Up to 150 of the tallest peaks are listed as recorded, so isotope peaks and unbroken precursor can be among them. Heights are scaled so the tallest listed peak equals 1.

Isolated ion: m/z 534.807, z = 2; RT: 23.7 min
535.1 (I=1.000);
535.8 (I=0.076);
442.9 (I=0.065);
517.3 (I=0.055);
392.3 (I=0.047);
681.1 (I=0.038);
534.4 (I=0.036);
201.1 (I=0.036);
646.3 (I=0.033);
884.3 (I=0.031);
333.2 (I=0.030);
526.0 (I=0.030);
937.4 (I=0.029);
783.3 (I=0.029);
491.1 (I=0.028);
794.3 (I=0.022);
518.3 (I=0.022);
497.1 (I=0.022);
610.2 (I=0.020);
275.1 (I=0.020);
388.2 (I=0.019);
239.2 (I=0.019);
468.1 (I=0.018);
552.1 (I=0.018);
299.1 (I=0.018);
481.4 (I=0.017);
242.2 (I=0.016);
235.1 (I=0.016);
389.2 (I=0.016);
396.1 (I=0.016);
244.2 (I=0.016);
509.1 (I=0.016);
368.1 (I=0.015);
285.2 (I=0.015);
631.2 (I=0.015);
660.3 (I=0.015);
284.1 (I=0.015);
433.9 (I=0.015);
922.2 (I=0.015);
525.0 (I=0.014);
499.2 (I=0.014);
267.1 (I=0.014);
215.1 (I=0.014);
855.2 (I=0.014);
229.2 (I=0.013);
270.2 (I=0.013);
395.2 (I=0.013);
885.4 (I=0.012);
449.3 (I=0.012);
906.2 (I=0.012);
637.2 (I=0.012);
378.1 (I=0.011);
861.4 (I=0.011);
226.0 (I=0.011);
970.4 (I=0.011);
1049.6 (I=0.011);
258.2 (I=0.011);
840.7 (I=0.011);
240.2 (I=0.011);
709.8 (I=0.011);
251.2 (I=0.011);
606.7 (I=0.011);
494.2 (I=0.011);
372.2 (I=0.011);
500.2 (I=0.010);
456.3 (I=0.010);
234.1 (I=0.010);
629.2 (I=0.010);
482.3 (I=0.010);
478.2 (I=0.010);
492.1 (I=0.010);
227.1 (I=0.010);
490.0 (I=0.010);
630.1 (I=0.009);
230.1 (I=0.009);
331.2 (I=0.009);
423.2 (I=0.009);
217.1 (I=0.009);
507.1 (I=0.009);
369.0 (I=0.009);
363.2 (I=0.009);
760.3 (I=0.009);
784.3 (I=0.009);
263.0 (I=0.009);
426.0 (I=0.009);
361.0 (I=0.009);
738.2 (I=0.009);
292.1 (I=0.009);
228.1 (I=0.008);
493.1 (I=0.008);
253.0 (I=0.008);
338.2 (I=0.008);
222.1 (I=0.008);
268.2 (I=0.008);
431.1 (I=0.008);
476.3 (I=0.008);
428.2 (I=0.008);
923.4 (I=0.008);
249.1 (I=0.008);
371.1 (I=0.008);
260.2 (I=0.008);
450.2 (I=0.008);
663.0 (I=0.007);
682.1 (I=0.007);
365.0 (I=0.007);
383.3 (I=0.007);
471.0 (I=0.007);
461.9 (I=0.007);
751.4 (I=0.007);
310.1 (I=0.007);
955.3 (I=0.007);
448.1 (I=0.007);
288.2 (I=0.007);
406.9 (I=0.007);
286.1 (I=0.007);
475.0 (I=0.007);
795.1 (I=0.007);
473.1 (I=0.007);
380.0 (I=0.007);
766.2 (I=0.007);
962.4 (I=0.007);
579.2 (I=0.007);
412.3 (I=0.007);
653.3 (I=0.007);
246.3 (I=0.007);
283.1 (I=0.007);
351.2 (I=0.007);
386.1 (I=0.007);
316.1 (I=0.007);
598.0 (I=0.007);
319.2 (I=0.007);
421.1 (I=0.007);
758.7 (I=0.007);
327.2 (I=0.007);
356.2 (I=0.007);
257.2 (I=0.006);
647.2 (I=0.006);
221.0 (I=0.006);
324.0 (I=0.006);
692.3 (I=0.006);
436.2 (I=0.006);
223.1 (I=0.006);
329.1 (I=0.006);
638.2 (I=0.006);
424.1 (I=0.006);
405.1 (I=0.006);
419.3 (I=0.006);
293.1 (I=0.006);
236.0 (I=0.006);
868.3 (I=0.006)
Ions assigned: 275.1 [y2 +KK] | 388.2 [y3 +L] | 517.3 [y4 +E] | 646.3 [y5 +E] | 783.3 [y6 +H] | 392.3 [y6^2] | 884.3 [y7 +T] | 442.9 [y7^2] | 423.2 [b4] | 552.1 [b5 +E] | 681.1 [b6 +E] | 794.3 [b7 +L] | 405.1 [b4-H2O] | 526.0 [p-H2O^2] | 518.3 [y4 M+1] | 647.2 [y5 M+1] | 682.1 [b6 M+1] | 784.3 [y6 M+1] | 885.4 [y7 M+1]
ID: ALTHEELKK
Estimated probability: 99%
Modifications: none
Molecular formula: C47H81N13O15
Explained intensity: 16%
Bonds covered: 6 of 8
From protein: Methionine aminopeptidase 1 (map, P19994)
Location: 21-29
Protein's organism: Bacillus subtilis

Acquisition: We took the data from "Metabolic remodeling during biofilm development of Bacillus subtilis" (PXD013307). The origin of the sample is Bacillus subtilis subsp. subtilis NCIB 3610 = ATCC 6051 = DSM 10. Experimental condition: strain: NCIB 3610; material: pellicle biofilm cells; time: 32 h. Proteins were subjected to digestion with trypsin. The fragments were produced by HCD. Fragment masses are of low resolution, good to about 0.5 m/z.